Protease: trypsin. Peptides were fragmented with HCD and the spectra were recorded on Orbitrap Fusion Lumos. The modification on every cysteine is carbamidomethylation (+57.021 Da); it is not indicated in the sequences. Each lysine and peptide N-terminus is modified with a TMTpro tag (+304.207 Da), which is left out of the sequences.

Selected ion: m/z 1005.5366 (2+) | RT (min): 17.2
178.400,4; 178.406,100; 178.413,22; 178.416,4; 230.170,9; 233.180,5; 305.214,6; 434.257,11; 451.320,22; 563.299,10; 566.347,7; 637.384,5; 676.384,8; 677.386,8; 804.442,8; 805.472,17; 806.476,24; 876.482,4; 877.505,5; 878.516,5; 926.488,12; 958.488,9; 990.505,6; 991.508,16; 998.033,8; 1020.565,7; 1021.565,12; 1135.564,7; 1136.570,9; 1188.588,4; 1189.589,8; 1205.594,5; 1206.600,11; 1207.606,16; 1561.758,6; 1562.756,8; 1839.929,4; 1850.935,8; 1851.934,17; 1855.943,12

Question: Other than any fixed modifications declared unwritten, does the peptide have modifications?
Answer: Yes - deamidation on N6.

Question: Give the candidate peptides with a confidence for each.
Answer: EELQAN(deam)GSAPAADK - fairly confident

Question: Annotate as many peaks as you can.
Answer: 451.32: y1, 805.47: y5, 434.26: b1, 563.30: b2, 804.44: b4, 676.38: b3, 566.35: y2, 1020.57: y8, 305.21: intact tag, 990.51: b6, 637.38: y3, 1205.59: b9

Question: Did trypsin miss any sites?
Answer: No site was missed.

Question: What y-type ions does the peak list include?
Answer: y1, y2, y3, y5 and y8.